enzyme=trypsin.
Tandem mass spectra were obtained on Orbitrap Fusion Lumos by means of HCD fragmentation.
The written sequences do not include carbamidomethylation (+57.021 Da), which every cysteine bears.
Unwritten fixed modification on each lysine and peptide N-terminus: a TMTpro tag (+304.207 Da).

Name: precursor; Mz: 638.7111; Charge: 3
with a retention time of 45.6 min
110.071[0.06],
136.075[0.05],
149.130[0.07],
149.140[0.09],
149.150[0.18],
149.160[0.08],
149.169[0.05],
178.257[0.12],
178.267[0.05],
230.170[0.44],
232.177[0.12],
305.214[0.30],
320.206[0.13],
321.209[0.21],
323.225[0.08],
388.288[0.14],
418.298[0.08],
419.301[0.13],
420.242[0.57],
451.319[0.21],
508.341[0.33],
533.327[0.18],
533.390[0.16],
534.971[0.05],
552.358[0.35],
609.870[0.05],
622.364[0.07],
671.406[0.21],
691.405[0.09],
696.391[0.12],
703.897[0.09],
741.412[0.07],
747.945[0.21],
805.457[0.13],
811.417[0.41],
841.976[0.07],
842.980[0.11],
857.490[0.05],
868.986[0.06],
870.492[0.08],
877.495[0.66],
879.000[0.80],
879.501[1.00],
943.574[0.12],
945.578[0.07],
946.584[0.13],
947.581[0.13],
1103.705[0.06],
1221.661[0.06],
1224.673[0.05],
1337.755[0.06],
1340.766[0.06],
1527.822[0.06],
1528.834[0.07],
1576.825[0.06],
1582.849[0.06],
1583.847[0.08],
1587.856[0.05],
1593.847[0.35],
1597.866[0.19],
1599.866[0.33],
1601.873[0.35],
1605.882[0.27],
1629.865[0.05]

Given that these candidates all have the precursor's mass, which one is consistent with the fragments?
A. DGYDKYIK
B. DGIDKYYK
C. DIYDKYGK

Choose C, DIYDKYGK. Ion matches (b and y): 3 for A, 3 for B and 14 for C.

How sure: 0.99
Fragment ions: 136.075 imm Y, 305.214 intact tag, 420.242 b1, 451.319 y1, 508.341 y2, 533.327 b2, 552.358 y4++, 609.870 y5++, 622.364 b5++, 671.406 y3, 691.405 y6++, 696.391 b3, 703.897 b6++, 747.945 y7++, 811.417 b4, 1103.705 y4